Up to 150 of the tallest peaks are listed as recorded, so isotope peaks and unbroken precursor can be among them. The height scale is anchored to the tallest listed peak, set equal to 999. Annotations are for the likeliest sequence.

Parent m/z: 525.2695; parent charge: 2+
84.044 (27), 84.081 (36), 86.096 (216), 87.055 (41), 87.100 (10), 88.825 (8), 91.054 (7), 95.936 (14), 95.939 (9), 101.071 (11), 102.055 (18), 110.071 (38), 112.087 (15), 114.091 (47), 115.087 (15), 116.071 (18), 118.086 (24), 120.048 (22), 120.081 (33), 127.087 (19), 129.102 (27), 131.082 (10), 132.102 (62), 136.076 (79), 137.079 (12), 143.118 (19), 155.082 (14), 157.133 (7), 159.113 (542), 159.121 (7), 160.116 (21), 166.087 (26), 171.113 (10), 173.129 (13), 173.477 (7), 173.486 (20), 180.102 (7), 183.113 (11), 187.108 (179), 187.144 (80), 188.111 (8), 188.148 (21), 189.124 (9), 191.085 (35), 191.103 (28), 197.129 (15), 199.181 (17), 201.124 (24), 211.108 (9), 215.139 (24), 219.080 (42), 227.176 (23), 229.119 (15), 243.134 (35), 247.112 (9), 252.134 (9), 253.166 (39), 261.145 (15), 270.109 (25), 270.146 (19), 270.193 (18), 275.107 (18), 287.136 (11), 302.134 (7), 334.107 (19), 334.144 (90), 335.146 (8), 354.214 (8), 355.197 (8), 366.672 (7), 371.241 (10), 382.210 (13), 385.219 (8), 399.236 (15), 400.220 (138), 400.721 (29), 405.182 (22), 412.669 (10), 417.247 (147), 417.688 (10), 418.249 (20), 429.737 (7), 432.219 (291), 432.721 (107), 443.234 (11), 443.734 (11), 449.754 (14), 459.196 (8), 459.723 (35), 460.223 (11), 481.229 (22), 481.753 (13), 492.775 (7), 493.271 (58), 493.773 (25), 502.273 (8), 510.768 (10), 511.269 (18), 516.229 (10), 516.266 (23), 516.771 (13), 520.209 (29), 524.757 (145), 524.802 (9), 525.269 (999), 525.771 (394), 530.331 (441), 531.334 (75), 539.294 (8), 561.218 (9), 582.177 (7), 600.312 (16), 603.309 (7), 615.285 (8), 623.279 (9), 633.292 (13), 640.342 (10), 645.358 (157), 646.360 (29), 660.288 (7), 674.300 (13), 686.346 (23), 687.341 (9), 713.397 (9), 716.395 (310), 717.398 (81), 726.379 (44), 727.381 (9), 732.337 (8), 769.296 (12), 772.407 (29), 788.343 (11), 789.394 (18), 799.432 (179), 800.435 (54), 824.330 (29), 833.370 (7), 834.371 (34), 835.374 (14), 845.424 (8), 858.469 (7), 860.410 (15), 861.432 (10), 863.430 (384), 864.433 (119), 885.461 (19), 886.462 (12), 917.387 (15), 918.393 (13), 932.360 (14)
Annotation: 132.102 [y1] | 261.145 [y2] | 417.247 [y3] | 530.331 [y4] | 645.358 [y5] | 716.395 [y6] | 863.430 [y7] | 432.219 [y7²⁺] | 481.753 [y8²⁺] | 187.108 [b2] | 334.144 [b3] | 405.182 [b4] | 520.209 [b5] | 633.292 [b6] | 789.394 [b7] | 459.723 [b8²⁺] | 114.091 [y1-H2O] | 243.134 [y2-H2O] | 399.236 [y3-H2O] | 400.220 [y3-NH3] | 799.432 [y7-CH4SO] | 845.424 [y7-H2O] | 449.754 [y8-CH4SO²⁺] | 270.146 [b3-CH4SO] | 615.285 [b6-H2O] | 159.113 [a2] | 493.271 [precursor-CH4SO²⁺] | 516.266 [precursor-H2O²⁺] | 525.269 [precursor²⁺] | 191.085 [int. M[Oxidation]A-CO] | 201.124 [int. DI-CO] | 219.080 [int. M[Oxidation]A] | 229.119 [int. DI] | 247.112 [int. VM[Oxidation]] | 270.193 [int. IR] | 334.107 [int. M[Oxidation]AD] | 385.219 [int. DIR] | 84.044 [immonium E-H2O] | 86.096 [immonium L/I] | 102.055 [immonium E] | 112.087 [immonium R-NH3] | 87.100 [immonium L/I iso1] | 160.116 [a2 iso1] | 188.111 [b2 iso1] | 335.146 [b3 iso1] | 418.249 [y3 iso1] | 432.721 [y7²⁺ iso1] | 460.223 [b8²⁺ iso1] | 493.773 [precursor-CH4SO²⁺ iso1] | 516.771 [precursor-H2O²⁺ iso1] | 525.771 [precursor²⁺ iso1] | 531.334 [y4 iso1] | 646.360 [y5 iso1] | 717.398 [y6 iso1] | 800.435 [y7-CH4SO iso1] | 864.433 [y7 iso1]
Proposed peptides:
#1 SVM[Oxidation]ADIREL	confident, 99%
Modifications: oxidation on M3 | Molecular formula: C43H76N12O16S | Calculated mass: 1048.5223 Da | Bonds covered: 8 of 8 | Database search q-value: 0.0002 | Source protein: GPN-loop GTPase 3 (GPN3, Q9UHW5) | Organism: Homo sapiens | Observed mass: 1048.524 Da

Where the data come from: Taxon: Homo sapiens. Keep in mind that nobody digested this sample with a protease before measuring it. Acquisition: HCD on Orbitrap Fusion.